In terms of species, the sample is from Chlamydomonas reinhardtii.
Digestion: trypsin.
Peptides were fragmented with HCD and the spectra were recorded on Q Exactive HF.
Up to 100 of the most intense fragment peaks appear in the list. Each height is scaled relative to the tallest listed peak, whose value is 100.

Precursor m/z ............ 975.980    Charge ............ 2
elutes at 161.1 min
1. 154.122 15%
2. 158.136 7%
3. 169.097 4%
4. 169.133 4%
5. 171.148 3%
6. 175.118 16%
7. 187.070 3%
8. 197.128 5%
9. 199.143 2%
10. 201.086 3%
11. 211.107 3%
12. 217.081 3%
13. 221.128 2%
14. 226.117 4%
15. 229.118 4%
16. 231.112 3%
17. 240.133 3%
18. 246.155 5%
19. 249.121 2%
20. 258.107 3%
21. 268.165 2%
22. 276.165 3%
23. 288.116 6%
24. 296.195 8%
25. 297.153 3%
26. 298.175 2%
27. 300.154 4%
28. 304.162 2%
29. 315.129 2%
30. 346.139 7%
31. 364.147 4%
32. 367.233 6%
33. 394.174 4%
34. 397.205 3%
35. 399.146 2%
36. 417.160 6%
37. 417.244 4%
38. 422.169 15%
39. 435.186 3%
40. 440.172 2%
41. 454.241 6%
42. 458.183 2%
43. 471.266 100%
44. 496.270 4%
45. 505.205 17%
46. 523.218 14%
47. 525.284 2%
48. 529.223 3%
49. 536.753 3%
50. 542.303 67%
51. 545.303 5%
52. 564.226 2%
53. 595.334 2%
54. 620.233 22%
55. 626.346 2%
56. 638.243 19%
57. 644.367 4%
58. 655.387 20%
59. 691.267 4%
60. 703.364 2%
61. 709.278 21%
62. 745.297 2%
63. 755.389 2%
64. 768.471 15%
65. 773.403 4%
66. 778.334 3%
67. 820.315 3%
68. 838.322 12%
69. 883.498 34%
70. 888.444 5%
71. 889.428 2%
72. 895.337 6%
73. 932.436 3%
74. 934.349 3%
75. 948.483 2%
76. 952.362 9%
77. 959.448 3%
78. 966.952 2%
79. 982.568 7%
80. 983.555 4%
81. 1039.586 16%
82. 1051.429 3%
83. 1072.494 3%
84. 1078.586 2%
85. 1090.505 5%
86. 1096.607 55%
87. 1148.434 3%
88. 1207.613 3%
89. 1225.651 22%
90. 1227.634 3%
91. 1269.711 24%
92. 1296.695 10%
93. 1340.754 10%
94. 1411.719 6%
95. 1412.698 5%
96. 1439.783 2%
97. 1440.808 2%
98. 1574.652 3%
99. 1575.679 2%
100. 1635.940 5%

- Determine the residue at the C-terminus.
  Arginine [R].

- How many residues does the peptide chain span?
  18 residues in total.

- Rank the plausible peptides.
  QYFTDAEGGVDLLAPQAR, confident, 99%

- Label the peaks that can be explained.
  169.097 [int AP], 175.118 [y1], 187.070 [int DA], 201.086 [int AE], 217.081 [int TD], 221.128 [int FT-28], 226.117 [int PQ], 229.118 [int DL], 231.112 [int FT-18], 246.155 [y2], 249.121 [int FT], 258.107 [int AEG], 288.116 [int TDA], 297.153 [int APQ], 315.129 [int AEGG], 346.139 [int FTD-18], 364.147 [int FTD], 417.160 [int TDAE], 422.169 [b3-17], 435.186 [int FTDA], 454.241 [y4-17], 471.266 [y4], 523.218 [b4-17], 542.303 [y5], 638.243 [b5-17], 655.387 [y6], 709.278 [b6-17], 768.471 [y7], 838.322 [b7-17], 883.498 [y8], 895.337 [b8-17], 952.362 [b9-17], 982.568 [y9], 1039.586 [y10], 1051.429 [b10-17], 1096.607 [y11], 1225.651 [y12], 1296.695 [y13], 1411.719 [y14]

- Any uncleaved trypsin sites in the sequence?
  There are none.